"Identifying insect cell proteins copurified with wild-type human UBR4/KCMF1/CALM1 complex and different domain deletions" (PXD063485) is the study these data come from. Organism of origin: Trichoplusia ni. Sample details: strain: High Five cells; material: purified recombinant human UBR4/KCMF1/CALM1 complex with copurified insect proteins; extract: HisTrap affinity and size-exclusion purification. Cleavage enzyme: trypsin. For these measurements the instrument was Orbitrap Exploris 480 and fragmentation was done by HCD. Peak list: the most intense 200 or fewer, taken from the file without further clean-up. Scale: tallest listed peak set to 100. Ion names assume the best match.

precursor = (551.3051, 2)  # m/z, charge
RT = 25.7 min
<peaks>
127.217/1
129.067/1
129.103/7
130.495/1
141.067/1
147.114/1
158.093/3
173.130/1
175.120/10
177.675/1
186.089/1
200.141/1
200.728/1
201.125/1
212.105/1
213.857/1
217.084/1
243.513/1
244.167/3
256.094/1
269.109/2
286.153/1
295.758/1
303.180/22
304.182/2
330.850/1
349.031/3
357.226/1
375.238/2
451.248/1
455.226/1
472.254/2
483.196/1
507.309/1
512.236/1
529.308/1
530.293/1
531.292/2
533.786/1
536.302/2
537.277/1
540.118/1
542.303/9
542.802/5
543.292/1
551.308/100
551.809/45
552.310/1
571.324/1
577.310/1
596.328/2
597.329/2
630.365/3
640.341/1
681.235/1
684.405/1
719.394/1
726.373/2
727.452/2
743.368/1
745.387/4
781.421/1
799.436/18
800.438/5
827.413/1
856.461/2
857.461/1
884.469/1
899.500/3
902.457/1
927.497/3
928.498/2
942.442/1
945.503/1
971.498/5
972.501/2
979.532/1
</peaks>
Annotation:
175.12: y1 +R
303.18: y3 +GA
531.29: y5 +LD
630.37: y6 +V
745.39: y7 +D
451.25: y8++ +R
201.13: b2 +IS
357.23: b3 +R
472.25: b4 +D
571.32: b5 +V
684.41: b6 +L
799.44: b7 +D
856.46: b8 +G
927.50: b9 +A
158.09: y1-NH3
286.15: y3-NH3
884.47: y8-NH3
971.50: y9-NH3
455.23: b4-NH3
781.42: b7-H2O
173.13: a2
899.50: a9
542.30: p-H2O++
551.31: p++
129.07: internal-GA
304.18: y3 M+1
542.80: p-H2O++ M+1
551.81: p++ M+1
552.31: p++ M+2
800.44: b7 M+1
857.46: b8 M+1
928.50: b9 M+1
972.50: y9-NH3 M+1
Leading candidate: ISRDVLDGAR
Confidence: firm
Modified residues: none
Theoretical neutral mass: 1100.5938 Da
Bond coverage: 8 of 9
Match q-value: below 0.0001
Protein: Cyclin-T-like (LOC113504303, A0A7E5WQB7)
Species: Trichoplusia ni
Order taken from the database: I1-S2